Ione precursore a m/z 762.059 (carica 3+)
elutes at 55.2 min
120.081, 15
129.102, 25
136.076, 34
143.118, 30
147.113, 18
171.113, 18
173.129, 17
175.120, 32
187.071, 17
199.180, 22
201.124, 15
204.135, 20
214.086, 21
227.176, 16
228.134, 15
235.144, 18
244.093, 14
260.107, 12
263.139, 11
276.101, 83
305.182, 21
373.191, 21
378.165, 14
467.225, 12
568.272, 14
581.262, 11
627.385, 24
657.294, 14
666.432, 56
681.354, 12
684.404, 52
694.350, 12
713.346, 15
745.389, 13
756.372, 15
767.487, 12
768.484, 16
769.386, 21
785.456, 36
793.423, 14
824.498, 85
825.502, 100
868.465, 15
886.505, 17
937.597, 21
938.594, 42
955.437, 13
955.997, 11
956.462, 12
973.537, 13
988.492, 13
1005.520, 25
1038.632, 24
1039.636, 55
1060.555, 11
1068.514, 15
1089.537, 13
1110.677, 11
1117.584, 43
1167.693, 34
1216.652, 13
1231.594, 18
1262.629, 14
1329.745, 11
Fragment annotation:
- y1, 175.120
- b3, 276.101
- y5, 627.385
- y6, 684.404
- p-NH3+++, 756.372
- y7, 785.456
- y8, 886.505
- b10, 955.437
- y9, 973.537
- y10, 1060.555
- b11, 1068.514
- y11, 1117.584
- y12, 1216.652
- y13, 1329.745
Candidate: SGMVAN[Deamidated]SHGILVGSSTTGPEILR (fairly confident, 90%)
Modified residues: deamidation on N6 | Elemental formula: C96H162N28O34S | Intensity explained: 25% | Neutral mass: 2283.155 Da | Order taken from the database: S1-M3, V4-I10, P19-L22

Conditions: Sample details: organism: Metallosphaera javensis; material: whole cells; treatment: none (host monoculture). Digestion protease: trypsin. Spectra were recorded on Orbitrap Exploris 480 using HCD fragmentation.